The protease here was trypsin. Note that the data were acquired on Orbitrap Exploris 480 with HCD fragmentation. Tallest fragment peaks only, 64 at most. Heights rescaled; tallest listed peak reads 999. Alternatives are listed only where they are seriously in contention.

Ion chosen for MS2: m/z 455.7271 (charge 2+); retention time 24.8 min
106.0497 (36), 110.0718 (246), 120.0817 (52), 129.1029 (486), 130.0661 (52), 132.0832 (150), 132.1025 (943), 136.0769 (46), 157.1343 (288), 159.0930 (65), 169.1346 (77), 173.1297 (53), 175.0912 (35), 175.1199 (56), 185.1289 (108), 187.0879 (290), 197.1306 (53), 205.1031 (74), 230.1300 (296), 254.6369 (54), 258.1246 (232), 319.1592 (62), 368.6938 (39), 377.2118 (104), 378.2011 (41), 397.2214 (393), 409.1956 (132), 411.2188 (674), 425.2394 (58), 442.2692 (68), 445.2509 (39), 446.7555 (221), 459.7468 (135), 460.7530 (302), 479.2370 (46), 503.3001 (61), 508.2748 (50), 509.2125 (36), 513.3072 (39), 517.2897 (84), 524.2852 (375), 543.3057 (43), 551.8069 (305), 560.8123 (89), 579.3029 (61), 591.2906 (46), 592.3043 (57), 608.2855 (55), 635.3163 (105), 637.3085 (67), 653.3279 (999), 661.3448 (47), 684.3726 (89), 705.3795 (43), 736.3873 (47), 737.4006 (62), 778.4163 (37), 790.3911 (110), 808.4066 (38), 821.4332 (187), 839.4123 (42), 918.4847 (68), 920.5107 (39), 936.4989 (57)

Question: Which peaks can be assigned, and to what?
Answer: 175.1199 -> y1 +R | 377.2118 -> y3 +TT | 524.2852 -> y4 +F | 653.3279 -> y5 +E | 839.4123 -> y6 +W | 258.1246 -> b2 +AW | 635.3163 -> y5-H2O | 230.1300 -> a2 | 120.0817 -> imm. F | 159.0930 -> imm. W

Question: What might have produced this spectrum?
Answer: AWEFTTR - 98%

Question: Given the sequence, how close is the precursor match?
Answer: The computed m/z is 455.7245; the error is therefore +5.7 ppm.

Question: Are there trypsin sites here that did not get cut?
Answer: None.

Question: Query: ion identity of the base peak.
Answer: Peak m/z 653.3279 -> y5: the last 5 residues (EFTTR), charge 1+.